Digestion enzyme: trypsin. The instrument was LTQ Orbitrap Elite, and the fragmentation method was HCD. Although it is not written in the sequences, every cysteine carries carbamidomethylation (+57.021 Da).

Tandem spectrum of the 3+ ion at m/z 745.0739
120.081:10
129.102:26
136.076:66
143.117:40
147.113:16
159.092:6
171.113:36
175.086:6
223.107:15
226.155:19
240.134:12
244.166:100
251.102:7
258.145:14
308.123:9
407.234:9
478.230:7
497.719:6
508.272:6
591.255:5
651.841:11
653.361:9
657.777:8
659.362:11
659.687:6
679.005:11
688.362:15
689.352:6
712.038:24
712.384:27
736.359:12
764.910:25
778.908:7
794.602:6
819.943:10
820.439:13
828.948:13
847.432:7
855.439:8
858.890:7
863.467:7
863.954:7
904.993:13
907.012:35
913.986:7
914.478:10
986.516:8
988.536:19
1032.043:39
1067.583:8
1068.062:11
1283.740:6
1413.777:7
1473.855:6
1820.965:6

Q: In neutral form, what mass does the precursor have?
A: 2232.200 Da, calculated as (m/z − 1.00728) × 3.

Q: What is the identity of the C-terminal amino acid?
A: Lysine, i.e. K.

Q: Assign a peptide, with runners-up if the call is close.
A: VASYGVKPRYGLVTYATYPK
Estimated confidence: firm, 99%

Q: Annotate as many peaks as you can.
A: y1-H2O = 129.102; imm(Y) = 136.076; a2 = 143.117; y1 = 147.113; b2 = 171.113; internal-SY-CO = 223.107; y2-H2O = 226.155; b3-H2O = 240.134; y2 = 244.166; internal-SY = 251.102; b3 = 258.145; internal-SYG = 308.123; y3 = 407.234; b5 = 478.230; y4 = 508.272; y17 3+ = 659.362; b7-NH3 = 688.362; y13 2+ = 764.910; y14-H2O 2+ = 819.943; y14-NH3 2+ = 820.439; y14 2+ = 828.948; b16 2+ = 863.467; b17-H2O 2+ = 904.993; y16 2+ = 907.012; b17 2+ = 913.986; b18-H2O 2+ = 986.516; y17 2+ = 988.536; y18 2+ = 1032.043; y19 2+ = 1067.583; y12-H2O = 1413.777